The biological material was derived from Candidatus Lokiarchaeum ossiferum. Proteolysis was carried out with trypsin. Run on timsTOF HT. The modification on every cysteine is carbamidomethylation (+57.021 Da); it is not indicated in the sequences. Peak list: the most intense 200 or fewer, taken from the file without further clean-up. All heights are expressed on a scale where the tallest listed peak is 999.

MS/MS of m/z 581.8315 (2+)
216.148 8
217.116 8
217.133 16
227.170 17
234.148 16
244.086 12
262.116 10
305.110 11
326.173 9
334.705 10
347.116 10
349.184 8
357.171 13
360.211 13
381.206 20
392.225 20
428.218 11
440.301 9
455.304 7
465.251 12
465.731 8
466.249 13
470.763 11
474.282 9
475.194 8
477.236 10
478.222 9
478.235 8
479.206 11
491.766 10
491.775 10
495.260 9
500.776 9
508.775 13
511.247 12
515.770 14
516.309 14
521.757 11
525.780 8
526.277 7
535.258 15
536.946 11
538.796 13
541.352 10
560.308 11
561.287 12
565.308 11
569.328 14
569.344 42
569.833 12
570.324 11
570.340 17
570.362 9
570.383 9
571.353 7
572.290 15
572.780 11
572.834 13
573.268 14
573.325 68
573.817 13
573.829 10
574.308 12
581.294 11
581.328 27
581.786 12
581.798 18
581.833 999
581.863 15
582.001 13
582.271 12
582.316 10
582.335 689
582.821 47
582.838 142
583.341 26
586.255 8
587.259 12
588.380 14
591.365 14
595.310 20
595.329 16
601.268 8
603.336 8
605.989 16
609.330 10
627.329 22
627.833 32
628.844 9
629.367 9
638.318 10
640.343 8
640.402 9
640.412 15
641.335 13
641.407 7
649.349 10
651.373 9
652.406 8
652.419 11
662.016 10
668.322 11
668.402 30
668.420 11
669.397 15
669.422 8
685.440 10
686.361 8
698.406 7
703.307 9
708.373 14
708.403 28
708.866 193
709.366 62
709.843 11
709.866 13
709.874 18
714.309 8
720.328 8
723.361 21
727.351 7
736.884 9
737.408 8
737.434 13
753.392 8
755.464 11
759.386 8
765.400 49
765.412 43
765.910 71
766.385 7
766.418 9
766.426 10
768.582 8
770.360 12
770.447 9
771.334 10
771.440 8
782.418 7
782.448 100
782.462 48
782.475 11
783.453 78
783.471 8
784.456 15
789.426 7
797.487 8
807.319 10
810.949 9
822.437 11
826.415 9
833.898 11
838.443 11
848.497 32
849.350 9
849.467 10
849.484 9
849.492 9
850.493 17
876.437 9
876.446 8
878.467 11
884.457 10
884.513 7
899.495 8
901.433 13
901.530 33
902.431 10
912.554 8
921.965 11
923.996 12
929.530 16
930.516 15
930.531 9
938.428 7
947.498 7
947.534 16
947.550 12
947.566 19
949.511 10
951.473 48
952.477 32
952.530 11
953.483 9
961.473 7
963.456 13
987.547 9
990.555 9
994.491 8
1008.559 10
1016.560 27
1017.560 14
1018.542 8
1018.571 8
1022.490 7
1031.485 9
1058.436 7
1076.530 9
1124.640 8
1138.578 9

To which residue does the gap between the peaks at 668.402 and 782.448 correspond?
The spacing comes out at 114.046. That corresponds to asparagine (N), residue mass 114.043.

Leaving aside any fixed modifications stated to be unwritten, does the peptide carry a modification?
Modifications to report: none.

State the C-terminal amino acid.
Lysine, i.e. K.

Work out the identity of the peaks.
234.148 is y2 | 381.206 is y3 | 495.260 is y4 | 723.361 is y6 | 949.511 is y8 | 440.301 is b4 | 569.344 is b5 | 668.402 is b6 | 334.705 is b6(2+) | 782.448 is b7 | 929.530 is b8 | 1016.560 is b9 | 508.775 is b9(2+) | 217.116 is y2-NH3 | 477.236 is y4-H2O | 478.222 is y4-NH3 | 651.373 is b6-NH3 | 765.412 is b7-NH3 | 640.412 is a6 | 572.834 is precursor-H2O(2+) | 573.325 is precursor-NH3(2+) | 581.833 is precursor(2+) | 573.829 is precursor-NH3(2+) 13C | 766.418 is b7-NH3 13C | 783.453 is b7 13C | 784.456 is b7 13C2 | 930.531 is b8 13C | 1017.560 is b9 13C | 1018.571 is b9 13C2

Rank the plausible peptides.
RGILEVNFSK (prob. 0.99)

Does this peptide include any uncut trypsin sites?
The peptide has 1, after R1.